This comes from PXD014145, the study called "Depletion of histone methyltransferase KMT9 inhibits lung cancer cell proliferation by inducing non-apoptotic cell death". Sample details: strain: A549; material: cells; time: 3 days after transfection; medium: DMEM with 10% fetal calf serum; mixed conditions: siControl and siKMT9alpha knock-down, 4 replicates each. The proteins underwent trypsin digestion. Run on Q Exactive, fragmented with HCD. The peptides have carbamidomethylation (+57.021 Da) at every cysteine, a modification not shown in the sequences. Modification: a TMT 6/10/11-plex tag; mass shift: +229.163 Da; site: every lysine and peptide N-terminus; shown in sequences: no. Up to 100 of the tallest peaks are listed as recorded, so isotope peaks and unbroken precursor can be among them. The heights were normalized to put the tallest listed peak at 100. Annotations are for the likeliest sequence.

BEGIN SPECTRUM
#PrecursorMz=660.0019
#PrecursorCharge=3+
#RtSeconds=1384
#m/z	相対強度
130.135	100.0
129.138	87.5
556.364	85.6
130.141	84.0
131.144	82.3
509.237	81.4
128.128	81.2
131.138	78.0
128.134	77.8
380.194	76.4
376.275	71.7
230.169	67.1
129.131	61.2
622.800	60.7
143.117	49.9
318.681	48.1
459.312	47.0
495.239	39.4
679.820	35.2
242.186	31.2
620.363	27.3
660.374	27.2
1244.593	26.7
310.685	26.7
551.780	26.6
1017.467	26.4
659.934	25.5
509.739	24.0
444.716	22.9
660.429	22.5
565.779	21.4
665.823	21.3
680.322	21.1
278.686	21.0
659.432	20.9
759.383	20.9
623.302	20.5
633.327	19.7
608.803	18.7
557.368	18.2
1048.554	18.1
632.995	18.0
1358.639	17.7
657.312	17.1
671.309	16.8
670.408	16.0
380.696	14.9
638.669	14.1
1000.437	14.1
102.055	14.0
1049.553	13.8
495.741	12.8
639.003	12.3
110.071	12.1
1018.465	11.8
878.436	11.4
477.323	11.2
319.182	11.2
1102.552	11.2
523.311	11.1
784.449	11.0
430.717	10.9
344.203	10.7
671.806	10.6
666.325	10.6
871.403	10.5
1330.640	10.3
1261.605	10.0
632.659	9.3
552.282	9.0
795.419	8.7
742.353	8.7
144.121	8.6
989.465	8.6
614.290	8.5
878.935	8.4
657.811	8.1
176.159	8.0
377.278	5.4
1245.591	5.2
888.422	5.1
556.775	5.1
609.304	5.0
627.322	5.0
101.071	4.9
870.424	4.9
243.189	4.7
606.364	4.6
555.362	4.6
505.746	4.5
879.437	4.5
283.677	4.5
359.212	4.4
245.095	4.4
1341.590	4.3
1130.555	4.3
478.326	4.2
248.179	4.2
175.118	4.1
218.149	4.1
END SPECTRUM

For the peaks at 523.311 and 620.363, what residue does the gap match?
The gap is 97.052, which matches proline (P), residue mass 97.053.

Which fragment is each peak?
130.135 is reporter ion; 129.138 is reporter ion; 556.364 is y3-64; 130.141 is reporter ion; 131.144 is reporter ion; 509.237 is b6^2; 128.128 is reporter ion; 131.138 is reporter ion; 128.134 is reporter ion; 380.194 is b4^2; 376.275 is y1; 230.169 is whole tag; 129.131 is reporter ion; 622.800 is b8^2; 459.312 is y2-64; 679.820 is b9^2; 620.363 is y3; 1244.593 is b8; 310.685 is y3^2; 1017.467 is b6; 509.739 is b6^2 isotope; 444.716 is b5^2; 565.779 is b7^2; 680.322 is b9^2 isotope; 278.686 is y3-64^2; 759.383 is b4; 623.302 is b8^2 isotope; 557.368 is y3-64 isotope; 1358.639 is b9; 671.309 is b9-17^2; 670.408 is y4-64; 380.696 is b4^2 isotope; 638.669 is parent-64^3; 1000.437 is b6-17; 102.055 is imm E; 639.003 is parent-64^3 isotope; 1018.465 is b6 isotope; 1102.552 is a7; 523.311 is y2; 784.449 is y5-64; 671.806 is b9-17^2 isotope; 871.403 is b5-17; 1330.640 is a9; 742.353 is b4-17; 614.290 is b8-17^2; 377.278 is y1 isotope; 1245.591 is b8 isotope; 888.422 is b5; 556.775 is b7-18^2; 359.212 is b1; 245.095 is int PM[Oxidation]; 1130.555 is b7

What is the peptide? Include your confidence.
EREDEELNNPM[Oxidation]K
Match probability: 99%
Alternatives: -

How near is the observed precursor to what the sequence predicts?
Taking 660.0032 as the calculated m/z, the error equals -2.0 ppm.